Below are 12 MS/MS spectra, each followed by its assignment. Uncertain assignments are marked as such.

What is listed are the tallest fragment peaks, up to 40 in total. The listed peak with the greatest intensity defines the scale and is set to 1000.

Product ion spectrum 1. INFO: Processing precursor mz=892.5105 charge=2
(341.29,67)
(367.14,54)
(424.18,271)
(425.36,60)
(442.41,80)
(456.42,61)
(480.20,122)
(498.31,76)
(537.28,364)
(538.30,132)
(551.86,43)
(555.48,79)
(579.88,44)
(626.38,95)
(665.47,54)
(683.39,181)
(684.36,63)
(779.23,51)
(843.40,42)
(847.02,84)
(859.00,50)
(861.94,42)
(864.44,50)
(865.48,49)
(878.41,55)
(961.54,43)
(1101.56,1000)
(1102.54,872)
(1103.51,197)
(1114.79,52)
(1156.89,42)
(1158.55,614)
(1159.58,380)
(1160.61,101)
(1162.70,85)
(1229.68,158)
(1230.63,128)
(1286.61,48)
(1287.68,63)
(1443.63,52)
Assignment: (cam)-AVITLQPPWVSIFQK
Estimated confidence: less likely, 35%
Could also be: other - more likely than not, 65%
Fragment annotation: {"1101.56": "y9", "1102.54": "y9 isotope", "537.28": "b5-H2O", "424.18": "b4-H2O", "683.39": "b6", "1229.68": "y10", "538.30": "b5-H2O isotope", "1230.63": "y10 isotope", "1162.70": "b10", "442.41": "b4", "555.48": "b5", "341.29": "b3", "684.36": "b6 isotope", "425.36": "b4-H2O isotope", "665.47": "b6-H2O", "779.23": "y13++"}

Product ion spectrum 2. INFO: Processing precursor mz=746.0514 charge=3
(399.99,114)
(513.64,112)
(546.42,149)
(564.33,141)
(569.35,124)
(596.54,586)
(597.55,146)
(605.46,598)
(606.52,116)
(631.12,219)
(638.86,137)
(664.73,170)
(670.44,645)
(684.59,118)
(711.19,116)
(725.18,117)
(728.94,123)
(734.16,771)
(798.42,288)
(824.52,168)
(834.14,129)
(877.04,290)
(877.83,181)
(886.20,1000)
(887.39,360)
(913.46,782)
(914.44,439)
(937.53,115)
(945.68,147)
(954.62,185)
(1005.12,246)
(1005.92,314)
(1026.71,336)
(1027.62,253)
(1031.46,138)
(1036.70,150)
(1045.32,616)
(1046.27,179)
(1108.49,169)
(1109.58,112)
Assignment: VKTLLQMVGD(-h2o)AAAGMEYLESK
Estimated confidence: less likely, 30%
Could also be: DKPRVLQRAQSGTDSSPEHK - less likely, 25%; other - about even, 45%
Fragment annotation under the best match: {"913.46": "b8", "1045.32": "b20++", "605.46": "b12++", "596.54": "b12-H2O++", "914.44": "b8 isotope", "1005.12": "y19++", "954.62": "y18++", "1036.70": "b20-H2O++", "945.68": "y18-H2O++", "937.53": "b18++"}

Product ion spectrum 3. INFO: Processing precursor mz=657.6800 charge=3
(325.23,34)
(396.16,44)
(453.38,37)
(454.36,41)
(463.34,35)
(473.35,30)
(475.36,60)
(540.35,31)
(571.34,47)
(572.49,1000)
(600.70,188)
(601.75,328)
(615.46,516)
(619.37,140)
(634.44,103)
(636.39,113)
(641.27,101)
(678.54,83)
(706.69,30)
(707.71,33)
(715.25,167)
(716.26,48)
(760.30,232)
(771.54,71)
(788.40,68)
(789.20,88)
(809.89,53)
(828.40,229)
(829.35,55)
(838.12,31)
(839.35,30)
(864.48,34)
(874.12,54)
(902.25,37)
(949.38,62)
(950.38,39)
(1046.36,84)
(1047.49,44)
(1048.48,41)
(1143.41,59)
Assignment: unidentified

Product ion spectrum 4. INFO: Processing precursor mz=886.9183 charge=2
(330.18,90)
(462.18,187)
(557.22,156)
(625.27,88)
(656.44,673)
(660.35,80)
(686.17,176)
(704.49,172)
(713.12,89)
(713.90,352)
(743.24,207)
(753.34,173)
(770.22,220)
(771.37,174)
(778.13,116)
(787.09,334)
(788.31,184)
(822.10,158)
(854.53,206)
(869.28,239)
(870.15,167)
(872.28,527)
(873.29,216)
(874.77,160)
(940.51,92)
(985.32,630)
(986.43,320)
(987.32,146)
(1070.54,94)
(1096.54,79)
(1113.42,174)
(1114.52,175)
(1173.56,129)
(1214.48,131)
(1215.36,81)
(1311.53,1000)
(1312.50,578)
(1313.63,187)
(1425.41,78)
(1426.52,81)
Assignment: LSFNPTQLE(cam)EQC(cam)HI
Estimated confidence: about even, 55%
Could also be: LSFNPTQLEE(cam)QC(cam)HI - less likely, 15%; other - less likely, 30%
Fragment annotation under the best match: {"1311.53": "y10", "656.44": "y10++", "985.32": "y7", "1312.50": "y10 isotope", "872.28": "y6", "787.09": "y12++", "986.43": "y7 isotope", "770.22": "b7-H2O", "873.29": "y6 isotope", "462.18": "b4", "686.17": "y5", "1113.42": "y8", "704.49": "y11-H2O++", "557.22": "y4", "1214.48": "y9", "1070.54": "b9-NH3", "330.18": "b3-H2O", "1426.52": "y11 isotope", "1215.36": "y9 isotope", "660.35": "b6", "1096.54": "y8-NH3", "1425.41": "y11"}

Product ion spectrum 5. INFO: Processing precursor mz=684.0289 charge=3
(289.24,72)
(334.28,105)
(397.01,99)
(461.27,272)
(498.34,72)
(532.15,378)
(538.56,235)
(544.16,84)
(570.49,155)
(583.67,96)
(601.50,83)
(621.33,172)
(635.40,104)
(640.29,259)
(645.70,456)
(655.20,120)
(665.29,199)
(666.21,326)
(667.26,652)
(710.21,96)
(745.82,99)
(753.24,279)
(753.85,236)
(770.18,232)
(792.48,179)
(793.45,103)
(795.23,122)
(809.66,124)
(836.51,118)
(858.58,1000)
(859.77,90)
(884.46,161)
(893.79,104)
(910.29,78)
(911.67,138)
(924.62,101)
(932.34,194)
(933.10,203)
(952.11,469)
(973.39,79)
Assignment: SVFPLPEPQDFFLASQVK as its M+1 isotope
Estimated confidence: almost certain, 99%
Bonds covered: 10 of 17
Fragment annotation: {"858.58": "y15++", "952.11": "b17++", "645.70": "y6", "532.15": "y5", "461.27": "y4", "640.29": "y11++", "753.85": "y13++", "932.34": "y16++", "792.48": "y7", "795.23": "b14++", "334.28": "b3", "793.45": "y7 isotope", "397.01": "y7++", "544.16": "b5", "973.39": "y17-NH3++", "498.34": "b9++"}

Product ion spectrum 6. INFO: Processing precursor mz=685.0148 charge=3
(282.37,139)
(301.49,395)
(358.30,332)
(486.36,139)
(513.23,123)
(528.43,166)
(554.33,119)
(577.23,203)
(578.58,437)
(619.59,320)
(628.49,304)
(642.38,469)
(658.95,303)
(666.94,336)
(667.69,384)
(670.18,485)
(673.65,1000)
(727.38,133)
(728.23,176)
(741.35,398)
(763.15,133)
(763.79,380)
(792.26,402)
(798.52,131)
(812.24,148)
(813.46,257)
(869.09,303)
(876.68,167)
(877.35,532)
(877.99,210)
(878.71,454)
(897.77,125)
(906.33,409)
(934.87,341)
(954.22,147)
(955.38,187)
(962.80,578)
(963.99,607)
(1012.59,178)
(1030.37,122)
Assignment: KLND(cam)AQAPKEEDNNKPGK
Estimated confidence: about even, 40%
Could also be: (cam)-KLNDAQAPKEEDNNKPGK - less likely, 15%; other - about even, 45%
Fragment annotation under the best match: {"962.80": "y17++", "877.35": "b15++ or b8-H2O", "642.38": "y17+++", "906.33": "y16++", "763.79": "y14++", "628.49": "y11++", "577.23": "b10++", "728.23": "y13++", "528.43": "b4", "954.22": "b17++ or y17-H2O++", "727.38": "b6", "798.52": "b7", "1030.37": "y9"}

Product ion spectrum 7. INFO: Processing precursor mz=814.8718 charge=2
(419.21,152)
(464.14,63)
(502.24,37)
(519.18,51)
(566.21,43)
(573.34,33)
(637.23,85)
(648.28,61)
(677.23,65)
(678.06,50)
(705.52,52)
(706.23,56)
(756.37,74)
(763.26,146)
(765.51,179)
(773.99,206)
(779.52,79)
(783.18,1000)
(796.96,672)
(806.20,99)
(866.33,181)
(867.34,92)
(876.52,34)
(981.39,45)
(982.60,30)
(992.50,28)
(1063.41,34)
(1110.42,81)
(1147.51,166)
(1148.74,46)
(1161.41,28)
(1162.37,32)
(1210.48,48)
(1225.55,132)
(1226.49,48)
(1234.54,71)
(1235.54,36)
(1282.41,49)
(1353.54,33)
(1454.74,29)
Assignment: (cam)-AFKDEDTQAM(ox)PFR
Estimated confidence: about even, 50%
Could also be: AFKD(cam)EDTQAM(ox)PFR - less likely, 5%; AFK(cam)DEDTQAM(ox)PFR - less likely, 5%; other - about even, 40%
Fragment annotation under the best match: {"866.33": "y7", "765.51": "y6", "419.21": "y3", "763.26": "b6", "1225.55": "y10", "867.34": "y7 isotope", "637.23": "y5", "1110.42": "y9", "677.23": "y11++", "648.28": "b5", "519.18": "b4", "1210.48": "b10", "1226.49": "y10 isotope", "981.39": "y8", "566.21": "y4", "502.24": "b4-NH3", "1063.41": "b9", "1353.54": "y11", "1454.74": "b12", "992.50": "b8"}

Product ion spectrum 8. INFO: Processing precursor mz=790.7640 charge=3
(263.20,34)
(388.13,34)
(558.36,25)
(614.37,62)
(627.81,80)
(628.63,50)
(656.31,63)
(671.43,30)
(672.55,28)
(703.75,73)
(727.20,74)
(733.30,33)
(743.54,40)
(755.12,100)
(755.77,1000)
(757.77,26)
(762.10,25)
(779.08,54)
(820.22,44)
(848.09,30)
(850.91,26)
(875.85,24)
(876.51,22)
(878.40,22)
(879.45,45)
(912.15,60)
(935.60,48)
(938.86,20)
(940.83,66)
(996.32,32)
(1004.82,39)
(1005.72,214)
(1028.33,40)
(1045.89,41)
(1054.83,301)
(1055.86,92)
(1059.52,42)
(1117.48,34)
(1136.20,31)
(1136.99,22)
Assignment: VYVEELKPTPE(cam)GDLEILLQK
Estimated confidence: less likely, 35%
Could also be: VYVEELKPTPEGD(cam)LEILLQK - less likely, 30%; other - less likely, 35%
Fragment annotation under the best match: {"755.77": "y13++", "1054.83": "y18++", "656.31": "y11++", "614.37": "y5", "935.60": "b16++", "1059.52": "b9", "743.54": "y6", "263.20": "b2", "388.13": "y3", "733.30": "b6", "1136.20": "y19++"}

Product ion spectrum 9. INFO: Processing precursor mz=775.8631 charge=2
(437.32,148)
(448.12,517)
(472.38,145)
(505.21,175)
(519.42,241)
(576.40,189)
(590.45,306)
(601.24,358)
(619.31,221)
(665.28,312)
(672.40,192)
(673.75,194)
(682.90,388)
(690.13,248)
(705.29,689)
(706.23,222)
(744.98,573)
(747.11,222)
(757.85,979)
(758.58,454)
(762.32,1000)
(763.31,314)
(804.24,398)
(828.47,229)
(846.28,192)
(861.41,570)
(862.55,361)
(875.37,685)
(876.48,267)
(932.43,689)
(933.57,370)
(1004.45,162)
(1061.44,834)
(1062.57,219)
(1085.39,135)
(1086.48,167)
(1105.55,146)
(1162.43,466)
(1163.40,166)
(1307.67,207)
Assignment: GETTTEAVD(cam)AATAEK
Estimated confidence: less likely, 35%
Could also be: other - more likely than not, 65%
Fragment annotation: {"762.32": "y7", "1061.44": "y10", "932.43": "y9", "861.41": "y8", "448.12": "y4", "1162.43": "y11", "682.90": "y13++", "933.57": "y9 isotope", "862.55": "y8 isotope", "601.24": "b6-H2O", "763.31": "y7 isotope", "590.45": "y6", "690.13": "b7", "519.42": "y5", "619.31": "b6", "1062.57": "y10 isotope", "673.75": "y13-H2O++", "672.40": "b7-H2O", "1163.40": "y11 isotope", "1004.45": "a10", "1085.39": "b11-H2O"}

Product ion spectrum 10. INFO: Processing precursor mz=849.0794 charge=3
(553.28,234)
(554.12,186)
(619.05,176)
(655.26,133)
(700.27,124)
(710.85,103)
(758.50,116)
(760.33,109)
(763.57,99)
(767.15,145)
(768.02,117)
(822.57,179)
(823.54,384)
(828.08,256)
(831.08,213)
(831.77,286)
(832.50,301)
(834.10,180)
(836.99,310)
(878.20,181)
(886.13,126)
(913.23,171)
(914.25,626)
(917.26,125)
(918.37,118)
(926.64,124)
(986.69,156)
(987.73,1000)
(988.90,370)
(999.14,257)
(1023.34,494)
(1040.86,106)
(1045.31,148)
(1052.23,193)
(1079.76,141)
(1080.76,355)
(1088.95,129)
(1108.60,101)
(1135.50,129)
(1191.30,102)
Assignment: QASVPATGTSLLLSSMTVDIVC(cam)EK + a calcium ion in place of two protons (+37.947 Da) (site open)
Estimated confidence: less likely, 30%
Could also be: other - more likely than not, 70%
Fragment annotation: {"823.54": "y14++ or b17++", "1080.76": "y20++", "767.15": "y13++", "655.26": "b7", "1191.30": "b23-H2O++"}

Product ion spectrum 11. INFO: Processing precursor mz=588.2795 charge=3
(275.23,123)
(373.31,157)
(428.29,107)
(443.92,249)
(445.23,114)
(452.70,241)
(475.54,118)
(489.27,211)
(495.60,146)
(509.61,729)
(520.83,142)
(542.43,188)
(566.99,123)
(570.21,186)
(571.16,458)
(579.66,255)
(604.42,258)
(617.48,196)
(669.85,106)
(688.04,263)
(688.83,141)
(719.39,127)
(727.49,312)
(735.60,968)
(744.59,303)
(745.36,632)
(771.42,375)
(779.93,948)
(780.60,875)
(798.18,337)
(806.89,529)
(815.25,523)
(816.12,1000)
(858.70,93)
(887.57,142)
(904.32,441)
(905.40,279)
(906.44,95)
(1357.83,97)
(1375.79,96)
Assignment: VC(cam)NYVD(-h2o)WIQNTIAAN
Estimated confidence: less likely, 15%
Could also be: KEETQGESAGEQARDK - less likely, 10%; other - more likely than not, 75%
Fragment annotation under the best match: {"816.12": "b14++", "780.60": "b13++", "806.89": "b14-H2O++", "771.42": "b13-H2O++", "744.59": "b12++", "489.27": "y5", "275.23": "y3", "1375.79": "b11"}

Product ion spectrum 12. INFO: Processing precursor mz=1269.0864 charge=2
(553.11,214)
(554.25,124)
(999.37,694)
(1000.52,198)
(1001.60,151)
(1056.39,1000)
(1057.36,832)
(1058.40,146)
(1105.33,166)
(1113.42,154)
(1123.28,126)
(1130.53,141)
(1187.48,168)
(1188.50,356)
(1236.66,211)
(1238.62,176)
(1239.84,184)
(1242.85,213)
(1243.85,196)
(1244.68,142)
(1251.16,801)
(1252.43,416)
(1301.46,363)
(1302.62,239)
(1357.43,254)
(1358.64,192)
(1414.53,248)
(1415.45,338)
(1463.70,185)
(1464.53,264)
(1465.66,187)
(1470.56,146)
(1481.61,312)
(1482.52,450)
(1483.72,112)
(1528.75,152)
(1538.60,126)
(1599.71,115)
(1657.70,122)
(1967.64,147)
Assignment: EQQNAFYEILNMPNLNE(cam)EQR
Estimated confidence: less likely, 20%
Could also be: EQQNAFYEILNMPNLNEE(cam)QR - less likely, 20%; other - about even, 60%
Fragment annotation under the best match: {"1056.39": "y8", "1057.36": "y8 isotope", "1301.46": "y10", "1481.61": "b12", "1464.53": "b12-NH3", "1414.53": "y11", "1302.62": "y10 isotope", "553.11": "b5-H2O", "1465.66": "b12-NH3 isotope", "1463.70": "b12-H2O", "1187.48": "y9", "1105.33": "b9-H2O"}

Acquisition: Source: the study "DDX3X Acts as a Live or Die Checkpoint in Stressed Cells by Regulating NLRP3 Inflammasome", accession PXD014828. organism=Mus musculus. The sample was digested using trypsin. The experiment used Q Exactive as its mass spectrometer. Fragment m/z values are accurate only to about 0.5.